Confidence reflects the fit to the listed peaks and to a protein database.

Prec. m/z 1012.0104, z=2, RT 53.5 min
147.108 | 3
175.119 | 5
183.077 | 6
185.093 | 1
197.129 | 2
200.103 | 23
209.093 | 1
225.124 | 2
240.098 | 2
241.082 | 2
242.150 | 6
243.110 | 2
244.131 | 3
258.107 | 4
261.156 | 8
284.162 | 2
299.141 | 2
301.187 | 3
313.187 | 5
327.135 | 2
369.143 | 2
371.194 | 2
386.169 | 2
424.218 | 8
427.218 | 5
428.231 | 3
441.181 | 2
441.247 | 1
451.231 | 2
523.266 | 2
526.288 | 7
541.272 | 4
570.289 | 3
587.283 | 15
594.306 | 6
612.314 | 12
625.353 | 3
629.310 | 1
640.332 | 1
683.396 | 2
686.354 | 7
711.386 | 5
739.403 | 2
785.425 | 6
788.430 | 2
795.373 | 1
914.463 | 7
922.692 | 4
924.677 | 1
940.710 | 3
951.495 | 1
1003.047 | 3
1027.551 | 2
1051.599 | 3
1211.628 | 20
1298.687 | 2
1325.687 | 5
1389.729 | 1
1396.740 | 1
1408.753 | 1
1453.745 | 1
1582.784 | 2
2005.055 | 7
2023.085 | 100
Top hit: AQIQEQNPSIEVVYYNK
Certainty: 99%
Modifications: none
Formula: C90H139N23O30
Monoisotopic mass: 2022.0058 Da
Error: +0.2 ppm
Share of listed intensity explained: 40%
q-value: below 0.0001
Annotation: b2+ at 200.103, y10+ at 1211.628, y4+ at 587.283, y2+ at 261.156, y3+ at 424.218, y5+ at 686.354, y7+ at 914.463, int. PSIEV at 526.288, b2-NH3+ at 183.077, y6+ at 785.425, y11+ at 1325.687, b3+ at 313.187, int. PSIE at 427.218, b5+ at 570.289, int. PSIEVV at 625.353, y2-NH3+ at 244.131, int. IQE at 371.194, y8+ at 1027.551, y13+ at 1582.784, int. QEQ at 386.169, b4+ at 441.247, b7-NH3+ at 795.373, y12+ at 1453.745

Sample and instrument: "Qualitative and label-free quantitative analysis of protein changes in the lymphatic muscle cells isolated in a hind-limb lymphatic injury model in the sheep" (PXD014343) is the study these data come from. Sample from Ovis aries. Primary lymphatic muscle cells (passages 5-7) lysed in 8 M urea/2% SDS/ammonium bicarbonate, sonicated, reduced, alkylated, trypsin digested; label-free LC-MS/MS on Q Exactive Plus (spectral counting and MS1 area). Recorded for this sample: material: primary lymphatic muscle cells (cultured); medium: DMEM high glucose with 10% fetal bovine serum; pooling: cells pooled from three sheep by leg of origin. Proteolysis: trypsin.